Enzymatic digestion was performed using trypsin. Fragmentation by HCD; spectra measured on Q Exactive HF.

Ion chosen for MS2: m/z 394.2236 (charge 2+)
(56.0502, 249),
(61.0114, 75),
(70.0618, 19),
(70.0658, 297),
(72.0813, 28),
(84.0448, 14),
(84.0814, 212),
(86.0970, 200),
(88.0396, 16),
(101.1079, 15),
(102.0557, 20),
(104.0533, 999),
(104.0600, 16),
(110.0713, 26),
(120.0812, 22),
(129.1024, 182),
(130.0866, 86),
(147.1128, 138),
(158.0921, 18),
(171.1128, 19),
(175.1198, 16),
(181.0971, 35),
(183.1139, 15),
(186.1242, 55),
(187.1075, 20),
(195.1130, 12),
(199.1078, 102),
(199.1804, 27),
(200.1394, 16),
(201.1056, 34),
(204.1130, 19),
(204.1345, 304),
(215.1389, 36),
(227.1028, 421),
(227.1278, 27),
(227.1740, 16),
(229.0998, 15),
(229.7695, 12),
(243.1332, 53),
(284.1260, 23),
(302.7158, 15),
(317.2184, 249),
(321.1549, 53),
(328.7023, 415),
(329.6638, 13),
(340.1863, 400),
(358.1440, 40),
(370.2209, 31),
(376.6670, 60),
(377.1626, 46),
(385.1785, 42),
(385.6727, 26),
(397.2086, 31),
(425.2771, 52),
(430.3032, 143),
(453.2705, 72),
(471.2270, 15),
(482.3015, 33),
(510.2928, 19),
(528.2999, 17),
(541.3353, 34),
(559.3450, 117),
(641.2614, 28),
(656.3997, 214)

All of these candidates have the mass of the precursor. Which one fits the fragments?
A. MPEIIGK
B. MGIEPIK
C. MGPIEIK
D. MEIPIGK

Candidate A: MPEIIGK.

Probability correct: 99%
Interpreted peaks: 70.0658 (imm P), 84.0448 (imm E-H2O), 84.0814 (imm K-NH3), 86.0970 (imm L/I), 101.1079 (imm K), 102.0557 (imm E), 104.0533 (imm M), 129.1024 (y1-H2O), 130.0866 (y1-NH3), 147.1128 (y1), 171.1128 (internal-IG), 186.1242 (y2-H2O), 187.1075 (y2-NH3), 199.1078 (internal-PE-CO), 199.1804 (internal-II-CO), 201.1056 (a2), 204.1345 (y2), 215.1389 (internal-EI-CO), 227.1028 (internal-PE), 227.1740 (internal-II), 229.0998 (b2), 243.1332 (internal-EI), 317.2184 (y3), 328.7023 (y6 2+), 340.1863 (internal-PEI), 358.1440 (b3), 430.3032 (y4), 453.2705 (internal-PEII), 471.2270 (b4), 510.2928 (internal-PEIIG), 541.3353 (y5-H2O), 559.3450 (y5), 656.3997 (y6)